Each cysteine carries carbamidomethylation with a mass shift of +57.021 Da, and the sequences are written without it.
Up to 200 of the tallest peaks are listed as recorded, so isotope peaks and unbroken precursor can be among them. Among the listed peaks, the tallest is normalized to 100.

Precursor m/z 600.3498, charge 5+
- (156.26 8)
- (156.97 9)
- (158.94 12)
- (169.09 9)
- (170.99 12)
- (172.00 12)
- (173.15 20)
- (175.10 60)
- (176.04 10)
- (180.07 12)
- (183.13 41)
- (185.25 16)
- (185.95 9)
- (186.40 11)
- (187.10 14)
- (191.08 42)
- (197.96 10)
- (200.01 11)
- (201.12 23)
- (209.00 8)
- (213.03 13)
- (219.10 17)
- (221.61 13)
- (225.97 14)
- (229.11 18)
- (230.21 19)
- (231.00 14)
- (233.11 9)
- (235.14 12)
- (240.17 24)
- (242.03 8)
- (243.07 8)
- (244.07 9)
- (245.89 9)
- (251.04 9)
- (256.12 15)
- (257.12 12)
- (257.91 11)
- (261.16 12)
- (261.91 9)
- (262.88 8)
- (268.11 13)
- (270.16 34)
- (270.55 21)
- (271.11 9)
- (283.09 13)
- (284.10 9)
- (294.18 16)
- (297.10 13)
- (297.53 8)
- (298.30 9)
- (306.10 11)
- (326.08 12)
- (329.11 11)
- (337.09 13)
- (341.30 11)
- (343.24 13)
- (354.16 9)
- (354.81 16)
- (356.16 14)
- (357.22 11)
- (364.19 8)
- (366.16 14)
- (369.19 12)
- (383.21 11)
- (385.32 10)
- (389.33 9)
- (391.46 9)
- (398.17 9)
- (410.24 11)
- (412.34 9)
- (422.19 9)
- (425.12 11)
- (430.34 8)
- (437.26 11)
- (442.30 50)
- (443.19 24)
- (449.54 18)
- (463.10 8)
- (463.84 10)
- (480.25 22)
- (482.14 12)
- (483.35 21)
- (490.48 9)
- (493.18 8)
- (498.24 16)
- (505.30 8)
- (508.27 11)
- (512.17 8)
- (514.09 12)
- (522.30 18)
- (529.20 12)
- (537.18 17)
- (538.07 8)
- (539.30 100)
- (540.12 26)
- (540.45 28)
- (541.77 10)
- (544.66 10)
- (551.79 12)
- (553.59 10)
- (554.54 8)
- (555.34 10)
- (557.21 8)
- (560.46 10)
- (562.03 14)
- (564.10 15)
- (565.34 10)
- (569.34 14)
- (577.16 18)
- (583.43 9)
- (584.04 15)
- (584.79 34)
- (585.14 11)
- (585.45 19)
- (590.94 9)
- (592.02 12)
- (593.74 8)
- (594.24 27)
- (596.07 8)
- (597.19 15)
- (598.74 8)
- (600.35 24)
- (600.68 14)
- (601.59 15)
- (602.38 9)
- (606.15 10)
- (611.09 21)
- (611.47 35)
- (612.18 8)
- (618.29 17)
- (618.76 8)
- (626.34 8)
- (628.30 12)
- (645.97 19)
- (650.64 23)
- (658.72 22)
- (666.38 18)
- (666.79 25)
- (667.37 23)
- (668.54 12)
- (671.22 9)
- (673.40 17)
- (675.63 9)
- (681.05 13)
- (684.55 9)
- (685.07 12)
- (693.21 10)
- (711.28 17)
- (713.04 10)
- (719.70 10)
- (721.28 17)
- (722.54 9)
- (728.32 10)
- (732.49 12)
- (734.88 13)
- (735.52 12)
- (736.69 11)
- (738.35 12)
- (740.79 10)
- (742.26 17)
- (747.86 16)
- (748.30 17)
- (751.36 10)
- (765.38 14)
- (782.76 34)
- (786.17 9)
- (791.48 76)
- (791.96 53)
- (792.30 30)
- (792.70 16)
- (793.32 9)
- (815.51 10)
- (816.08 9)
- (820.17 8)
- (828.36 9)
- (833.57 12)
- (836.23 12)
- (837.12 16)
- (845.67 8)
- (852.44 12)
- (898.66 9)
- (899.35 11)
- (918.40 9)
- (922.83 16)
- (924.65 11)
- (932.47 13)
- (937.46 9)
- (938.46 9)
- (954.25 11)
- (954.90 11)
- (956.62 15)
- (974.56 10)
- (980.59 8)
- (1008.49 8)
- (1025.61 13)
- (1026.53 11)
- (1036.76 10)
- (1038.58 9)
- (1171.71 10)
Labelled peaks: y5 at 539.30, y1 at 175.10, y4 at 442.30, b6 at 611.47, y5^2 at 270.16, y15^2 at 782.76, y5+i at 540.12, y6 at 667.37, b5-H2O at 480.25, b5 at 498.24, y10 at 1025.61, y7 at 738.35, y6+i at 668.54, y19^2 at 974.56, y20^2 at 1038.58, b2 at 243.07, y18^3 at 626.34
Putative peptide: KNPASLPLTQAALKVLAQKASEAQPPVAR, probability 0.99
Formula: C133H229N39O39 | Calculated mass: 2996.7135 Da | Precursor error: -0.3 ppm | Explained intensity: 16% | Bonds covered: 13 of 28 | Species: Homo sapiens | Precursor neutral mass: 2996.713 Da | Residues whose order the peaks leave open: K1-N2, P3-S5, P7-T9, A12-K14, V15-K19, A20-E22, P26-A28

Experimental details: Source species: Homo sapiens. Conditions of this sample: strain: U2OS; material: cell lysate immunoprecipitate; treatment: neocarzinostatin; time: 2 h; antibody: control IgG; extract: immunoprecipitation, on-bead digestion. Proteolysis was carried out with trypsin. Measured on Orbitrap Fusion Lumos (HCD). Fragments were measured at unit resolution, so match them within 0.5 m/z.